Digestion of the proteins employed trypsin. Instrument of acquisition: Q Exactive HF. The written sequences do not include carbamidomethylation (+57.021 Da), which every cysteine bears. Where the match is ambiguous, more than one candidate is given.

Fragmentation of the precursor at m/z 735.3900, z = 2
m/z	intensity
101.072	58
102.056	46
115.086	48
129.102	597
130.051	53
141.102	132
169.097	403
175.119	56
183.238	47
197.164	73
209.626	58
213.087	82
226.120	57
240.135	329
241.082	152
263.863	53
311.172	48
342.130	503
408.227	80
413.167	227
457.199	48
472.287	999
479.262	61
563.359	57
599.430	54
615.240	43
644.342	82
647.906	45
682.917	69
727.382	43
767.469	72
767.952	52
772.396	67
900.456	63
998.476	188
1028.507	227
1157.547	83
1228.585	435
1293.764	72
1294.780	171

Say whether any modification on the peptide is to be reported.
No reportable modification.

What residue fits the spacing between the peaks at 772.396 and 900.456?
Delta = 128.060; match: glutamine (Q) (residue mass 128.059).

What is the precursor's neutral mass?
A neutral mass of 1468.765 Da follows from (m/z − 1.00728) × 2.

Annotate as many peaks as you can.
m/z 101.072: imm Q
m/z 102.056: imm E
m/z 175.119: y1
m/z 472.287: y4
m/z 644.342: y6
m/z 772.396: y7
m/z 900.456: y8
m/z 998.476: b10
m/z 1028.507: y10
m/z 1157.547: y11
m/z 1228.585: y12

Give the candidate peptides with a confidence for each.
KIAEGAQQGDPLSR
Assignment confidence: secure, 99%

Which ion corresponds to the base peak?
The m/z 472.287 peak is y4, meaning the last 4 residues (PLSR), charge 1+.

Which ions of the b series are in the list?
b10.